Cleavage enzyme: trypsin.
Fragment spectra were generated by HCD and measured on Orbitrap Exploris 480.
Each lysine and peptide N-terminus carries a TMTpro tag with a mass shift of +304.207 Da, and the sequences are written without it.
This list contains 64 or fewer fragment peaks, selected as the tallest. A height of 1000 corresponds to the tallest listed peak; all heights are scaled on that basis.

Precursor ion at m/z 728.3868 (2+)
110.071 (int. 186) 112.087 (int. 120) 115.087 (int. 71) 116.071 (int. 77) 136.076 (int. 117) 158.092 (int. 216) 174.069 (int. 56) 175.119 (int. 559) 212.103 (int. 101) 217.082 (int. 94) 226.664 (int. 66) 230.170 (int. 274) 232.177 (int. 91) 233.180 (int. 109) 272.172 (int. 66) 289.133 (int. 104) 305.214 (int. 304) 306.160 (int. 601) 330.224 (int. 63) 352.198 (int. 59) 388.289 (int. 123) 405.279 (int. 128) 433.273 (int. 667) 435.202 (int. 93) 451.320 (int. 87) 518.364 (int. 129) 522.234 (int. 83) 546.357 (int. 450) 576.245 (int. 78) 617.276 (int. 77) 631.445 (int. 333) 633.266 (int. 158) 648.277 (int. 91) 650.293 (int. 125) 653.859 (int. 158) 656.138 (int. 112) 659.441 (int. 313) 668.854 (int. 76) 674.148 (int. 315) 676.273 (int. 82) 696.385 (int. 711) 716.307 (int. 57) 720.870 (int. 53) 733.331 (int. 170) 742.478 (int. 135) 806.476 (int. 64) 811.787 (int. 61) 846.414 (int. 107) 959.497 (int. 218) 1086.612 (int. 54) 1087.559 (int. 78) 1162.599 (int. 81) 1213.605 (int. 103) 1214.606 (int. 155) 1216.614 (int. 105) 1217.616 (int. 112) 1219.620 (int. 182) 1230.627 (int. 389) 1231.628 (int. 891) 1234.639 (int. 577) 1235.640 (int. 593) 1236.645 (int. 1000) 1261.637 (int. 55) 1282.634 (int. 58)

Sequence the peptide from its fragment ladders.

With a charge of 2+, the precursor at m/z 728.3868 amounts to 1454.759 Da as a neutral molecule.

The y ions, taken from the C-terminus, build up from water plus a proton (19.018):
y1 175.119: +156.101 = R
y2 306.160: +131.041 = M
y3 435.202: +129.042 = E
y4 522.234: +87.032 = S
y5 650.293: +128.059 = Q
Subtracting the last y ion from MH+: 805.47 = unidentified residues

b ladder from the N-terminus, baseline proton = 1.007:
b1 433.273: +432.266 = Q with the terminal +304.21
b2 546.357: +113.084 = L/I
b3 659.441: +113.084 = L/I
b4 806.476: +147.035 = M(+15.99)

Result: QLIM(ox)QSEMR, 1454.755 Da (calculated). The steps do not tell L from I, so the letters chosen there are not shown by the ladders.

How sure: 0.99
Explained peaks: 112.087 imm(R-NH3), 158.092 y1-NH3+, 175.119 y1+, 289.133 y2-NH3+, 305.214 whole tag, 306.160 y2+, 405.279 a1+, 433.273 b1+, 435.202 y3+, 518.364 a2+, 522.234 y4+, 546.357 b2+, 631.445 a3+, 633.266 y5-NH3+, 650.293 y5+, 659.441 b3+, 696.385 precursor-CH4SO++, 733.331 y6-CH4SO+, 742.478 b4-CH4SO+, 806.476 b4+, 846.414 y7-CH4SO+, 959.497 y8-CH4SO+, 1086.612 b7-CH4SO+